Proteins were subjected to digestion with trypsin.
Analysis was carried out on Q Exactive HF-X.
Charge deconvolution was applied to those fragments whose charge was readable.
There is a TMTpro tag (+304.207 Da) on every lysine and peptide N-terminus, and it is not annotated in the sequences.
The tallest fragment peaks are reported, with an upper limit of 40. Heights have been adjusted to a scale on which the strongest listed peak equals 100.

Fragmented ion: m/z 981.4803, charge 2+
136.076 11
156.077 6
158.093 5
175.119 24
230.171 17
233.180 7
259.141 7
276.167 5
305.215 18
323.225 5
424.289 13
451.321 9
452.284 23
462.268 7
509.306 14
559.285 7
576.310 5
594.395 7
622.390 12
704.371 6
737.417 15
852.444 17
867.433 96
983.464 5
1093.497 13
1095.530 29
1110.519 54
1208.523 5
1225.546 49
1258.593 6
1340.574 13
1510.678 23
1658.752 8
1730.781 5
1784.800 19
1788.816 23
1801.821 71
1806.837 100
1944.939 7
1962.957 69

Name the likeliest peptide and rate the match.
FGIDDQDYQNSVTR
How sure: confident, 99%
Next best: none

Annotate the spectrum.
175.119 [y1], 276.167 [y2], 462.268 [y4], 576.310 [y5], 704.371 [y6], 867.433 [y7], 1110.519 [y9], 1225.546 [y10], 1340.574 [y11], 1510.678 [y13], 452.284 [b1], 509.306 [b2], 622.390 [b3], 737.417 [b4], 852.444 [b5], 1095.530 [b7], 1258.593 [b8], 158.093 [y1-17], 259.141 [y2-17], 559.285 [y5-17], 1093.497 [y9-17], 1208.523 [y10-17], 424.289 [a1], 594.395 [a3], 136.076 [Imm-Y], 305.215 [cleaved tag]

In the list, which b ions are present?
b1, b2, b3, b4, b5, b7 and b8.